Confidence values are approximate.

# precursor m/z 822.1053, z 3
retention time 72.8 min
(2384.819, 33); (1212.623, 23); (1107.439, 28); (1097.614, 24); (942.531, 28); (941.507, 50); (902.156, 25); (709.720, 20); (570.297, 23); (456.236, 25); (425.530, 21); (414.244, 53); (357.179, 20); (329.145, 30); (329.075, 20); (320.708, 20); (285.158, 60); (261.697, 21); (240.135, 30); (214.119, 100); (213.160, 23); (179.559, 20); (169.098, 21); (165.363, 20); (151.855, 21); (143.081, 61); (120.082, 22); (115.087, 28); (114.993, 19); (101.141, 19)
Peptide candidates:
1. AAAAADVVILDLEDGVAEAQKPAAR	very likely, 90%
Modifications: none | Formula: C106H178N30O37 | Calculated mass: 2463.2969 Da | Precursor mass error: -1.2 ppm | Share of listed intensity explained: 60% | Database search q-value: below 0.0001 | Measured neutral mass: 2463.294 Da | Order taken from the database: A5-V7, V8-E13, G15-V16, A17-K21, P22-R25
Interpreted peaks: a2 = 115.087, b2 = 143.081, int(PA) = 169.098, int(VI) = 213.160, b3 = 214.119, int(PAA) = 240.135, b4 = 285.158, int(EAQ) = 329.145, int(AADV) = 357.179, y4 = 414.244, b7 = 570.297, y9 = 941.507, y11 = 1097.614, y12 = 1212.623

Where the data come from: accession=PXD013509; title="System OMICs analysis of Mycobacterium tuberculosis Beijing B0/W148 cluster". The sample originates from Mycobacterium tuberculosis. The sample: material: cells; medium: Middlebrook 7H9 with OADC; extract: whole-cell lysate, in-gel trypsin digest. Proteolysis: trypsin. Instrument used: Q Exactive.